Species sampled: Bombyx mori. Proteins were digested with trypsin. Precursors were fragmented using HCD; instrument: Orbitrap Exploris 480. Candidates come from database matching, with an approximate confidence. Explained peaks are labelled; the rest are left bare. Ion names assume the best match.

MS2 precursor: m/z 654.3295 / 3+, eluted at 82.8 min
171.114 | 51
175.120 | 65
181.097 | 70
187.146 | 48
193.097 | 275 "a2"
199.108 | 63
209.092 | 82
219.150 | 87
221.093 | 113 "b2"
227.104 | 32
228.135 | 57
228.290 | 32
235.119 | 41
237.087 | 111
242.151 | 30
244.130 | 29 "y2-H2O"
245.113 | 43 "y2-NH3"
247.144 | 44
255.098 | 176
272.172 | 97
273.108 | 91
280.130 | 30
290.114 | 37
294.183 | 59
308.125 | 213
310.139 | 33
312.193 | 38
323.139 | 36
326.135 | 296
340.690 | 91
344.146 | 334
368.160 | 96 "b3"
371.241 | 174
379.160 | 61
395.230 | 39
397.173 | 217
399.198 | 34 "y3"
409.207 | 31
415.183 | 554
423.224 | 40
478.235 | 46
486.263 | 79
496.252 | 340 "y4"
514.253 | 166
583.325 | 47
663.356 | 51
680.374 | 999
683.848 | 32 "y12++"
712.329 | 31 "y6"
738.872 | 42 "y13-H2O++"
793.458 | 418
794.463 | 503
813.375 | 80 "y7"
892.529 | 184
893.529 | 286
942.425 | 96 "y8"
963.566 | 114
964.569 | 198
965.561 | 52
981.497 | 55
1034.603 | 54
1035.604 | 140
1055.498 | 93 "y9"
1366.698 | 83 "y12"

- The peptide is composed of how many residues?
  Residue count: 17.

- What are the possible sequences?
  GYFVQPTIIETTDPHDK - 99%

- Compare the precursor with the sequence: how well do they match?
  Error +4.5 ppm vs. calculated m/z 654.3265.

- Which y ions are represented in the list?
  y3, y4, y6, y7, y8, y9 and y12.

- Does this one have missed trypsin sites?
  No missed sites.

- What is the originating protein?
  Multifunctional fusion protein (101741966, A0A8R1WLM8), residues 427 to 443.